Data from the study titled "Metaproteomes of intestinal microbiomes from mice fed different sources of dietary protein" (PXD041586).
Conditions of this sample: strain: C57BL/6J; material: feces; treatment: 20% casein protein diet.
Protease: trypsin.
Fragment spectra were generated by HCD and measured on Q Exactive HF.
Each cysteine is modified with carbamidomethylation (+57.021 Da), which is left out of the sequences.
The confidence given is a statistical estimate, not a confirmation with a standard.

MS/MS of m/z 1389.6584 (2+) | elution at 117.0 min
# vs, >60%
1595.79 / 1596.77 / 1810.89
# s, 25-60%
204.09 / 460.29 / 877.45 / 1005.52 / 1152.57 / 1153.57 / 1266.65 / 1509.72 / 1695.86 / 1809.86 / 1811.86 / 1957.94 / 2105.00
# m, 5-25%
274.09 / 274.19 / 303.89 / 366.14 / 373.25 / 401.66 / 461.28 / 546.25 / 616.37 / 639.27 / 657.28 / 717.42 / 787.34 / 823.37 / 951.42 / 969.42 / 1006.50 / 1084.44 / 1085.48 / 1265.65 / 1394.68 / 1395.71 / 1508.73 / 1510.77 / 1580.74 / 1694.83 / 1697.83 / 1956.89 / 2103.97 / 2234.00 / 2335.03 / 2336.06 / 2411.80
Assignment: SQAGTTEFFDVSNELFQCTGVSVVR - confident, 99%
Modifications: only the fixed ones | Formula: C120H184N32O42S | Share of listed intensity explained: 46% | Precursor neutral mass: 2777.302 Da | Order taken from the database: S1-T6, G20-V21, V24-R25
Annotation: y2 274.19; y3 373.25; y4 460.29; y6 616.37; y7 717.42; y8 877.45; y9 1005.52; y10 1152.57; y11 1265.65; y12 1394.68; y13 1508.73; y14 1595.79; y15 1694.83; y16 1809.86; y18 2103.97; b6 546.25; b9 969.42; b10 1084.44; b7-H2O 657.28; b9-H2O 951.42; y10 iso1 1153.57; y11 iso1 1266.65; y13 iso1 1509.72